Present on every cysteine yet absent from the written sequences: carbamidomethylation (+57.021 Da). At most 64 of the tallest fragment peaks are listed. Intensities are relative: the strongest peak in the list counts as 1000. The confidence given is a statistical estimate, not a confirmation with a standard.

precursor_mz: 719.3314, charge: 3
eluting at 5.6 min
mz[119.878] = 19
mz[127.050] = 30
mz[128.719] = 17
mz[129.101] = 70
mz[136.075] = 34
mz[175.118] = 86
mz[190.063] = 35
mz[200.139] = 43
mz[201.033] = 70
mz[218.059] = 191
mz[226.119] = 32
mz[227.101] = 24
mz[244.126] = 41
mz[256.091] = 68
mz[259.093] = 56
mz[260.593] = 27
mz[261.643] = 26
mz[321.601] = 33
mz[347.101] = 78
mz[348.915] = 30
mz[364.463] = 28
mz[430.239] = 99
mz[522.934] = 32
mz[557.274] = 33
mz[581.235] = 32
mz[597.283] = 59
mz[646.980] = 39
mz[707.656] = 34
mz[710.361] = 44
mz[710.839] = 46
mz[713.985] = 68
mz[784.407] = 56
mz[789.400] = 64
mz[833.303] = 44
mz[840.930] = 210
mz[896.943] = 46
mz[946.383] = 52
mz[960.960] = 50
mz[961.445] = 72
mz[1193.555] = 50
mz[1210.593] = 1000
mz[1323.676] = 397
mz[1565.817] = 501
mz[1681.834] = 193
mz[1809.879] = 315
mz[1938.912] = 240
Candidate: GCEEDKNLPSGYGYRPASR (confident)
Mods: only the fixed ones
Formula: C90H138N28O32S
Calculated monoisotopic mass: 2154.9753 Da
Mass error: -1.3 ppm
Explained intensity: 81%
Bonds covered: 9 of 18
Observed mass: 2154.972 Da
Peak labels: [(136.075, "Imm-Y"), (175.118, "y1"), (190.063, "a2"), (218.059, "b2"), (244.126, "internal DK"), (259.093, "internal EE"), (347.101, "b3"), (430.239, "y4"), (557.274, "y10++"), (597.283, "y11-NH3++"), (646.980, "y17+++"), (710.361, "y13-H2O++"), (710.839, "y13-NH3++"), (789.400, "y7-NH3"), (833.303, "b7"), (840.930, "y15++"), (896.943, "y16-NH3++"), (946.383, "b8"), (960.960, "y17-H2O++"), (961.445, "y17-NH3++"), (1193.555, "y11-NH3"), (1210.593, "y11"), (1323.676, "y12"), (1565.817, "y14"), (1809.879, "y16"), (1938.912, "y17")]

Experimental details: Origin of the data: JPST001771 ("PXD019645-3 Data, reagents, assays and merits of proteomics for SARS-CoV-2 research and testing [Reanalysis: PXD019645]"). Digest: trypsin. Spectra were acquired on Orbitrap Fusion Lumos.